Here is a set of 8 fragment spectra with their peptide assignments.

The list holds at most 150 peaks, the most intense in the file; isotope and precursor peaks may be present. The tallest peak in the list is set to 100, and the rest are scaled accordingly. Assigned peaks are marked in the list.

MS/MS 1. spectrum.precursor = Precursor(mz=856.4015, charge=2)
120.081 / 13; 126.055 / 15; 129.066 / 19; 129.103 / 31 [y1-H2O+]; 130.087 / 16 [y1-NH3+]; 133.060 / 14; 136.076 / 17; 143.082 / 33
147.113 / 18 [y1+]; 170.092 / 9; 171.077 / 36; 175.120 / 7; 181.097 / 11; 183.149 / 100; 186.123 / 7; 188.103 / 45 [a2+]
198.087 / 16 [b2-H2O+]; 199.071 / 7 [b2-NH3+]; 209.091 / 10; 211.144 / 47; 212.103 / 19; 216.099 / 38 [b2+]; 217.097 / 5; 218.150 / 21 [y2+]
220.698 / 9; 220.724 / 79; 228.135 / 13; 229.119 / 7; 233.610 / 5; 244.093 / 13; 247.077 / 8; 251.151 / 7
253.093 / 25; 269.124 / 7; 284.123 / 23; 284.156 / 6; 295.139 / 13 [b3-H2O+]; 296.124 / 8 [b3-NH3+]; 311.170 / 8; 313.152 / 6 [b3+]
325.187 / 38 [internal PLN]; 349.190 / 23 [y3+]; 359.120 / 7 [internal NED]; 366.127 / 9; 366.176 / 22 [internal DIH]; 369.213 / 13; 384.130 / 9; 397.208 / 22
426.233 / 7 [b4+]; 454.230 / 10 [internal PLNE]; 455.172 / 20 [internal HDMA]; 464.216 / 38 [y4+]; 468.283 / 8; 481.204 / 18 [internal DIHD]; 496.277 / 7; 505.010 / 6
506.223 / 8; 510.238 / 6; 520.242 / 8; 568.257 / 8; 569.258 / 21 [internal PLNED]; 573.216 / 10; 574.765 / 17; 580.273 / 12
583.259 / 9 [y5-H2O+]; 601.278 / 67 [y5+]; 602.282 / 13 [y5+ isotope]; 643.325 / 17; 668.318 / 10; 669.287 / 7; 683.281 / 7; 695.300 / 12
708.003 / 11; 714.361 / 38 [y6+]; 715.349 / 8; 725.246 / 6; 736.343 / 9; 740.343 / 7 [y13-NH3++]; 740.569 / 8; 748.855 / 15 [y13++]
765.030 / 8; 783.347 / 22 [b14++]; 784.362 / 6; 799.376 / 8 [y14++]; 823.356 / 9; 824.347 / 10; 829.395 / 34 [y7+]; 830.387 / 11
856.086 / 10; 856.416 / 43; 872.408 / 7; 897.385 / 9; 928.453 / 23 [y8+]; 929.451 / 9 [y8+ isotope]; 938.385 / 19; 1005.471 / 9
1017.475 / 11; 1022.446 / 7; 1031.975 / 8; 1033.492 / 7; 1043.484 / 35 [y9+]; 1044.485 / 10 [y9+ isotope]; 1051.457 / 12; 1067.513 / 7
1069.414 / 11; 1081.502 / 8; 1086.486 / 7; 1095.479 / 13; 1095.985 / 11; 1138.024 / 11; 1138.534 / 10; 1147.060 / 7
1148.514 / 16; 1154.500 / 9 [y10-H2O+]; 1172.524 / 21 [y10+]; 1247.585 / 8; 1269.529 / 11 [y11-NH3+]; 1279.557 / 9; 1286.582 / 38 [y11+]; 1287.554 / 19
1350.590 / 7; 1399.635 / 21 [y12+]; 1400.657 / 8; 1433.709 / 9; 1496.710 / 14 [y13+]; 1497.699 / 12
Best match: NTPLNEDVDIHDMAK
Assignment confidence: confident
Other candidates: n/a

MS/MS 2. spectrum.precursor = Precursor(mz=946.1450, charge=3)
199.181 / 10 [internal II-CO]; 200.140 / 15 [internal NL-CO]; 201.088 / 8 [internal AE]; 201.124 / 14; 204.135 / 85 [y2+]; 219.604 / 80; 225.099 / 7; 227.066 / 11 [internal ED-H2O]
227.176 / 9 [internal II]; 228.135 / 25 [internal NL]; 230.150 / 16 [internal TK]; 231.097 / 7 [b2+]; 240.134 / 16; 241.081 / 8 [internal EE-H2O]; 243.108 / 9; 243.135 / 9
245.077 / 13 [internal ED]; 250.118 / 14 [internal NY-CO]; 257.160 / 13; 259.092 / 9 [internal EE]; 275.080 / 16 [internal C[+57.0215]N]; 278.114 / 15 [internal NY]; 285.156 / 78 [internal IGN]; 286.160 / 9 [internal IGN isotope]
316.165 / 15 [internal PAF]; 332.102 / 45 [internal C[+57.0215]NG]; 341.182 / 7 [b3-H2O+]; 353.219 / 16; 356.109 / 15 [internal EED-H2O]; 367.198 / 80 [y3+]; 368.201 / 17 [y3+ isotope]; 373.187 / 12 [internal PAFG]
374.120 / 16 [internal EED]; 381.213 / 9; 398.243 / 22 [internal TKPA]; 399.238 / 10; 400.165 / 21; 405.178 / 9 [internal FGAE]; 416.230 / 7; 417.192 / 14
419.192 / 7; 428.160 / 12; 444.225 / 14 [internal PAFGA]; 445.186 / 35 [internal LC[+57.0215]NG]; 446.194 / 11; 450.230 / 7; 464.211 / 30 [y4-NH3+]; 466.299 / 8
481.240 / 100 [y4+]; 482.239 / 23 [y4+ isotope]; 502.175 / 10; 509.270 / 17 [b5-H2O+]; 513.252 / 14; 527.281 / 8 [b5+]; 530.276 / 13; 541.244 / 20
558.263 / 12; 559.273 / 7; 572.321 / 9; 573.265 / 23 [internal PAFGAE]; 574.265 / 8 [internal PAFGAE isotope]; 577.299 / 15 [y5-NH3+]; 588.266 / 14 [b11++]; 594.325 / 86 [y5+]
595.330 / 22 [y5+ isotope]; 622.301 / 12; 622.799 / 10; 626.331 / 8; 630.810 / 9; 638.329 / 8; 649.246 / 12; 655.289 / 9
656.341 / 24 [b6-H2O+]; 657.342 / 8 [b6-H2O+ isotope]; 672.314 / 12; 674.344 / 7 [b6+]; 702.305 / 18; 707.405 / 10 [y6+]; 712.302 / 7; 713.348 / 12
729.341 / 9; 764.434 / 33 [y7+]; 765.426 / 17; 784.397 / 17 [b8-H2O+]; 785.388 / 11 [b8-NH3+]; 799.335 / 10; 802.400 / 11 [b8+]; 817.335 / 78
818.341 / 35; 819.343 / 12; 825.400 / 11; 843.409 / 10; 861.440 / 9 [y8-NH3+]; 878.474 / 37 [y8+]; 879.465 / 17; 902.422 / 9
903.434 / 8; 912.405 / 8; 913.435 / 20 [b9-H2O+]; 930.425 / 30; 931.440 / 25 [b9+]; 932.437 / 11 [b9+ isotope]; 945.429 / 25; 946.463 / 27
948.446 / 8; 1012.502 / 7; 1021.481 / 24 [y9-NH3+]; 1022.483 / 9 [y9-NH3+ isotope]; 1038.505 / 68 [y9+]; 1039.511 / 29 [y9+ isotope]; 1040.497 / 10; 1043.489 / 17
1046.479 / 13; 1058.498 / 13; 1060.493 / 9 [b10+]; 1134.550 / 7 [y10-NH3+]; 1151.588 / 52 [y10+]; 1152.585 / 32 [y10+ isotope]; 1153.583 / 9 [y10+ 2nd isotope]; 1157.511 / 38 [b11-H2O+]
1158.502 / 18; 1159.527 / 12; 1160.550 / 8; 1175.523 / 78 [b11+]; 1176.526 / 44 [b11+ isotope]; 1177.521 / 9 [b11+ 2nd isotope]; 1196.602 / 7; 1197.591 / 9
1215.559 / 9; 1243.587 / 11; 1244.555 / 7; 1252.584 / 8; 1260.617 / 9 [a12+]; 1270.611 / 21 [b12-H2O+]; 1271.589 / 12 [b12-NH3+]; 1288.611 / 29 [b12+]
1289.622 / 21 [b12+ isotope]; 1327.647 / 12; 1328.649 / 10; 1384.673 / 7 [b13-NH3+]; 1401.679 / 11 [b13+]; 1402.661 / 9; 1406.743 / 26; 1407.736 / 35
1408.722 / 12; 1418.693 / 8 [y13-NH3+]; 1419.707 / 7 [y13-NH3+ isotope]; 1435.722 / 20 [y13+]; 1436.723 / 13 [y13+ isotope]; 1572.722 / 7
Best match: ETKPAFGAEEDIIGNLLC[+57.0215]NGIINYGK
Assignment confidence: confident
Other candidates: n/a

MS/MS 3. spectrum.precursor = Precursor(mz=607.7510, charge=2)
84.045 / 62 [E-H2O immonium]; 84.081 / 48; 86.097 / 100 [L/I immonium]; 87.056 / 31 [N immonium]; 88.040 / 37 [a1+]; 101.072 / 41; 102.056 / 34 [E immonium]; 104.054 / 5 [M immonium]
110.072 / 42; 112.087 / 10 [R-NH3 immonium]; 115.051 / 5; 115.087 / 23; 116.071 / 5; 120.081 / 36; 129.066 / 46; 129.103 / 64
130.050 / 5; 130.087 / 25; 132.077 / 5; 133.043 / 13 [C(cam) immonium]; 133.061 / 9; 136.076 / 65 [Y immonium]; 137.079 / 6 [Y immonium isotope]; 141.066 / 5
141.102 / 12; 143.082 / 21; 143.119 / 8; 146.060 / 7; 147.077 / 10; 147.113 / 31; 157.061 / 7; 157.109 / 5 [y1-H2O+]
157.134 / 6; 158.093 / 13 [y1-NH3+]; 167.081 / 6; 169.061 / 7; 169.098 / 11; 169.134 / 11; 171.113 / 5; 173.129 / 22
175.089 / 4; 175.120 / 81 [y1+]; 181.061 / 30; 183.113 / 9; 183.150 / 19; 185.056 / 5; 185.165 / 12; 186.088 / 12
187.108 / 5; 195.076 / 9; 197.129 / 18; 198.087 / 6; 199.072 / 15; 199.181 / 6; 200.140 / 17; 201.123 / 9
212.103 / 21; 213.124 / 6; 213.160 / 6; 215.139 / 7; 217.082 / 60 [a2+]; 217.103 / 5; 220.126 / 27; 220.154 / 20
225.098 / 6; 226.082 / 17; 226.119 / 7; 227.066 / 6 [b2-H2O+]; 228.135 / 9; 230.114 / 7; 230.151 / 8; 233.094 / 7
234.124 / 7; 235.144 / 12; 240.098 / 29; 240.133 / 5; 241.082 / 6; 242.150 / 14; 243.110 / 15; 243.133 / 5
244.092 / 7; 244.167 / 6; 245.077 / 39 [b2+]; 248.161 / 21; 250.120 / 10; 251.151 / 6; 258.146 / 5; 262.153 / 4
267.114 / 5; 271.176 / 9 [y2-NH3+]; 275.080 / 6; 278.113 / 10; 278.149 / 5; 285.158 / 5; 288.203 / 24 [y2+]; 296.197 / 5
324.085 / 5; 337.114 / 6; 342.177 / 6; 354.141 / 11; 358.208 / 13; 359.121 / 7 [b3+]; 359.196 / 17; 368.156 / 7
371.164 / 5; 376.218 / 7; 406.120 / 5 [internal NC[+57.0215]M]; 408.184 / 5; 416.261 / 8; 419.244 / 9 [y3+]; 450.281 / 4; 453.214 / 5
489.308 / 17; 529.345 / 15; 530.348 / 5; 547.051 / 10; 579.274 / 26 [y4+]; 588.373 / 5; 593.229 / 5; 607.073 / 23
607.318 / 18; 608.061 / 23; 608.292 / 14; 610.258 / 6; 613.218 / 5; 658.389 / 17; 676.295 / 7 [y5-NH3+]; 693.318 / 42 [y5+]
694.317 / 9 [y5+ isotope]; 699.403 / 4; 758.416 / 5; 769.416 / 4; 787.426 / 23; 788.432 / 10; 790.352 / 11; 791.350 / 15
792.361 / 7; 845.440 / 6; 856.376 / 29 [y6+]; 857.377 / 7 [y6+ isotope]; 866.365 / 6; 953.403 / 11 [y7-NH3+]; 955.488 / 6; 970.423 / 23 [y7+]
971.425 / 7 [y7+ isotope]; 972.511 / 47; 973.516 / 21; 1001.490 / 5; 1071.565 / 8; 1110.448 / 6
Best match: DENYNC[+57.0215]MLR
Assignment confidence: confident
Other candidates: n/a

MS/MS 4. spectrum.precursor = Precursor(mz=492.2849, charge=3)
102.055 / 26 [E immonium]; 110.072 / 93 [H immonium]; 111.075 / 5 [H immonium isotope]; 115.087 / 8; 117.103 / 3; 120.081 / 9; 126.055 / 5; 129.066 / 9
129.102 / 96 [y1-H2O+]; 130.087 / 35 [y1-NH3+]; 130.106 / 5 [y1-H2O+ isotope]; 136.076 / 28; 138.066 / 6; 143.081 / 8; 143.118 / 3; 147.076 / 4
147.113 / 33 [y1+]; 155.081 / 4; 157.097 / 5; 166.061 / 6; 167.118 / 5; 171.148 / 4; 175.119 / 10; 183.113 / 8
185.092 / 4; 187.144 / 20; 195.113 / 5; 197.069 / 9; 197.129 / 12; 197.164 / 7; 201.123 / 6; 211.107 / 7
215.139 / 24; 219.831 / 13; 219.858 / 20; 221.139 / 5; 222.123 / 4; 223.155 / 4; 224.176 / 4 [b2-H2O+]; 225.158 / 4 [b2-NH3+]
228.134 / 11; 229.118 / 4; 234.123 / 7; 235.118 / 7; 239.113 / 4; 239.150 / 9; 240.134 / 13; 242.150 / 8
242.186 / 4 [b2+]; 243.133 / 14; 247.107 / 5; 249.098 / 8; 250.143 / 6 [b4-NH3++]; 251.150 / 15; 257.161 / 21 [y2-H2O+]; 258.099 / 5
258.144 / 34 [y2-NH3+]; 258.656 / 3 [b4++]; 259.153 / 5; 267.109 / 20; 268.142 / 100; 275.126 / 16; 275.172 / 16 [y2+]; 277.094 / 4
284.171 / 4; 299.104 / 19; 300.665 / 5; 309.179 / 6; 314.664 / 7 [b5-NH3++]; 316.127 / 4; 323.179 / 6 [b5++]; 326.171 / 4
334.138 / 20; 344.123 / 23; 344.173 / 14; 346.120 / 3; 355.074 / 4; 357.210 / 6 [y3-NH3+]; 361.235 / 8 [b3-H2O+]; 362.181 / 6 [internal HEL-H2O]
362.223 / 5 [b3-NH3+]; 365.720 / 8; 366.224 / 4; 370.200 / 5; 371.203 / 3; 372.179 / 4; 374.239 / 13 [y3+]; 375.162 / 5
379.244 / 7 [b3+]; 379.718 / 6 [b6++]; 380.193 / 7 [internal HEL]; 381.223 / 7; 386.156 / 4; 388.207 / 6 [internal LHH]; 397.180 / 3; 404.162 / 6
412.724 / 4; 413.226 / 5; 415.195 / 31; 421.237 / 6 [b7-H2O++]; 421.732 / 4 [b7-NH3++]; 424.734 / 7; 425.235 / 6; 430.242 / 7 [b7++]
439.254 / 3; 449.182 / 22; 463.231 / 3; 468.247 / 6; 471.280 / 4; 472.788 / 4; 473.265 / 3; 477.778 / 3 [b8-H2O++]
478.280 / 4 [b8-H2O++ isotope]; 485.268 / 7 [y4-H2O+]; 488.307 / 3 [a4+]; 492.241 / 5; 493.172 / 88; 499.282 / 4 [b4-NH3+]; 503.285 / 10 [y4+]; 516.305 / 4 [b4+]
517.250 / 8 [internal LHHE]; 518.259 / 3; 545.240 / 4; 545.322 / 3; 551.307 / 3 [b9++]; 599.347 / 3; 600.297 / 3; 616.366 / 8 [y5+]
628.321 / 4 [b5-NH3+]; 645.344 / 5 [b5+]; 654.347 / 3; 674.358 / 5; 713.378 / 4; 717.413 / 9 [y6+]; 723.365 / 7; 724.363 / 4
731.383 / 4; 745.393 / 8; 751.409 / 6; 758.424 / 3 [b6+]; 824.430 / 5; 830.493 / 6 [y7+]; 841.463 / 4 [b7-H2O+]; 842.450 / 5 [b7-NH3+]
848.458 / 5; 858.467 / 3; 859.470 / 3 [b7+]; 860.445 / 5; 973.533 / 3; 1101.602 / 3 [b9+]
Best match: KLHHELTLEVQK
Assignment confidence: confident
Other candidates: n/a

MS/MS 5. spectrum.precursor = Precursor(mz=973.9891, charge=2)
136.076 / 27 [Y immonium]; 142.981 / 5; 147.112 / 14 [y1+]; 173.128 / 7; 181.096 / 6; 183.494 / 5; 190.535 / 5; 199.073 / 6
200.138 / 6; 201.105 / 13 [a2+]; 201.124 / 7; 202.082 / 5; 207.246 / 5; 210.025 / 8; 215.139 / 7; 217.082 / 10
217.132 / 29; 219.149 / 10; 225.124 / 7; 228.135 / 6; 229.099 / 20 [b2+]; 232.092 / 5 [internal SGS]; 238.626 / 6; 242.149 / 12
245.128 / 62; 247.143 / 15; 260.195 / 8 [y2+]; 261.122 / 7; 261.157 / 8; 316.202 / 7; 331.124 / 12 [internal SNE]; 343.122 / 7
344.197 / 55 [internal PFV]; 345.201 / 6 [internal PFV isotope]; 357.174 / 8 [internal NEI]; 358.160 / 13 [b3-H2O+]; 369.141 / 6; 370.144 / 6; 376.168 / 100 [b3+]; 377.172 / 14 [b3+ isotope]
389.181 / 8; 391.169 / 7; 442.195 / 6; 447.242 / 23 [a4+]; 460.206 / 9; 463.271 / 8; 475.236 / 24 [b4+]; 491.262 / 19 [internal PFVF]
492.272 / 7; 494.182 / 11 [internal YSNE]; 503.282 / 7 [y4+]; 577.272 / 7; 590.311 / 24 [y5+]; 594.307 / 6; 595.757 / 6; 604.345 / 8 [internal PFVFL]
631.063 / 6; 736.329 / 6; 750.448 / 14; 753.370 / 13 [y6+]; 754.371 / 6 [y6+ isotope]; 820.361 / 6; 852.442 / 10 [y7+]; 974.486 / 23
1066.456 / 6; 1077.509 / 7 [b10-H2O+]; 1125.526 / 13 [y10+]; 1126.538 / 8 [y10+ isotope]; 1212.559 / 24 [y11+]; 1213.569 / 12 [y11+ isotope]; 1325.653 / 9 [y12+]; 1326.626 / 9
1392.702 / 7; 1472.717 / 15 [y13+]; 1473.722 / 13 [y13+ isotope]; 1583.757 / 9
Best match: MPFVFLSGSEVYSNEIK
Assignment confidence: fairly confident
Other candidates: n/a

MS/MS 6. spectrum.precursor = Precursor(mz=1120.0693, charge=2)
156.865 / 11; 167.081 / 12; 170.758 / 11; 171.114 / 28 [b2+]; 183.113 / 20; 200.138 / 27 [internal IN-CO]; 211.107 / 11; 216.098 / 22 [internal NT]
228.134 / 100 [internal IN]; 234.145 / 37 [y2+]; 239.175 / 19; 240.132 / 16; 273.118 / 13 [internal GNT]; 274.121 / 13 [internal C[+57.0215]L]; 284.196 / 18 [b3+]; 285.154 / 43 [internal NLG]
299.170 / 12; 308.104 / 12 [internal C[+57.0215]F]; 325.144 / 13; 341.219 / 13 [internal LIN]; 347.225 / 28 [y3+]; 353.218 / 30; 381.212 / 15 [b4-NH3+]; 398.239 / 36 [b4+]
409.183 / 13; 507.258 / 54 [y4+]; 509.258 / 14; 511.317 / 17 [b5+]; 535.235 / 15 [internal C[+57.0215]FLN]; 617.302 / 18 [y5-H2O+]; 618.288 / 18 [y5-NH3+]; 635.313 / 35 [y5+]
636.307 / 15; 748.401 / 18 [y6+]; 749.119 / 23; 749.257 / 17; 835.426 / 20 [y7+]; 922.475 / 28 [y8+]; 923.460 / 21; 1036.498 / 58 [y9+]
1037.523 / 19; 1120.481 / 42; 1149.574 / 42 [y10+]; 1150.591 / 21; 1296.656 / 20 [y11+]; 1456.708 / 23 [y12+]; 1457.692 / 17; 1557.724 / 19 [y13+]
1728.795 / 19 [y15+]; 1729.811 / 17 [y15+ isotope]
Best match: GLINLGNTC[+57.0215]FLNSSLQC[+57.0215]LSK
Assignment confidence: confident
Other candidates: n/a

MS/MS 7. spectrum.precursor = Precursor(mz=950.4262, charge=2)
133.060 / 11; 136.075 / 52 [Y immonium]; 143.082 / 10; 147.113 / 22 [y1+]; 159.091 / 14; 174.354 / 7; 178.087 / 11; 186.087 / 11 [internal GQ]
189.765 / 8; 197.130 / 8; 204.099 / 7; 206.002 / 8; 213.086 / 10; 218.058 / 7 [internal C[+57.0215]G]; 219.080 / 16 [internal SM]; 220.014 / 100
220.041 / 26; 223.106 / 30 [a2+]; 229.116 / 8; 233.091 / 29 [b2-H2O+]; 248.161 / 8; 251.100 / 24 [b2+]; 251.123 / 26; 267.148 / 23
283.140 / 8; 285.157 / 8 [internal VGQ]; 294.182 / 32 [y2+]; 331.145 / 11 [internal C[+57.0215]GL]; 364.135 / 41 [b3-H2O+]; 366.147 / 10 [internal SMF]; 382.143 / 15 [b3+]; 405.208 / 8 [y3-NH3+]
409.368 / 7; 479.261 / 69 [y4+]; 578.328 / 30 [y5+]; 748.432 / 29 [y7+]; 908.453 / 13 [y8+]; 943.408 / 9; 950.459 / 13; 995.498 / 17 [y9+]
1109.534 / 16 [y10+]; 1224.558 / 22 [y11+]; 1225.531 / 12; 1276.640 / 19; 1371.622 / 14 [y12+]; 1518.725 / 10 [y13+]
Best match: YSMFFDNSC[+57.0215]GLVGQFK
Assignment confidence: confident
Other candidates: n/a

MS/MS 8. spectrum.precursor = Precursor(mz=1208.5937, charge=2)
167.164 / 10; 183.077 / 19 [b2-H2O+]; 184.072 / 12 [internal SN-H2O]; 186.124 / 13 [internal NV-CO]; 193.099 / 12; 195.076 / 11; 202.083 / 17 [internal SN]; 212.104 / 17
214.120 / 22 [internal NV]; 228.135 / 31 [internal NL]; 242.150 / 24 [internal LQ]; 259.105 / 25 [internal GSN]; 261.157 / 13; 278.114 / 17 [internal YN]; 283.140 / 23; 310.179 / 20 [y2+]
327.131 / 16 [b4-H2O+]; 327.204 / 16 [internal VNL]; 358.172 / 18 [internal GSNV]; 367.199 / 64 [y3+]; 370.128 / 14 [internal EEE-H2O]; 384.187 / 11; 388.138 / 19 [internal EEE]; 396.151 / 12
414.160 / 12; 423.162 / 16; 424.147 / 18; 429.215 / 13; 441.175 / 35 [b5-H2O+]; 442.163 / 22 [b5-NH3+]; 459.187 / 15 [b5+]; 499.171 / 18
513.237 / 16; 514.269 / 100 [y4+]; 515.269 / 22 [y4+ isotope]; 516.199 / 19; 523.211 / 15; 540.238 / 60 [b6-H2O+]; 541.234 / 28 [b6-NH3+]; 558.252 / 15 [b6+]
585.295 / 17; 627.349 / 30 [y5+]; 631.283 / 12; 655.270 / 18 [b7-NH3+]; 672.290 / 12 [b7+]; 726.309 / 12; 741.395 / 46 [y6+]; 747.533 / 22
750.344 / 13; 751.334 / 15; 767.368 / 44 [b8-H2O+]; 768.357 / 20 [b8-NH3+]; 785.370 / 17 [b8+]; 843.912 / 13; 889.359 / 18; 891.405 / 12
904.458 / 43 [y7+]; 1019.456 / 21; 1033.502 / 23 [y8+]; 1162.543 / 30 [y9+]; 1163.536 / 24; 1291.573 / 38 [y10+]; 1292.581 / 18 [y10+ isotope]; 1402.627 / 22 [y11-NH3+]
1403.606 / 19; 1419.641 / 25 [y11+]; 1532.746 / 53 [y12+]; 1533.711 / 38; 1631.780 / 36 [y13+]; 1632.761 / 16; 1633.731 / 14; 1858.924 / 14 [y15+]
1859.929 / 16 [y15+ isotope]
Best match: EAGSNVNLVLQEEEYNIFGYK
Assignment confidence: confident
Other candidates: n/a

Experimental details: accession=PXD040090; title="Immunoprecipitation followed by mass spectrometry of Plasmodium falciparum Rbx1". The sample was sourced from Plasmodium falciparum 3D7. Conditions of this sample: genotype: episomal PfRbx1-myc expression; treatment: Myc-Trap immunoprecipitation; extract: anti-Myc immunoprecipitate eluate. The proteins were cleaved with trypsin. The measurements used Q Exactive HF as the mass spectrometer and HCD for fragmentation.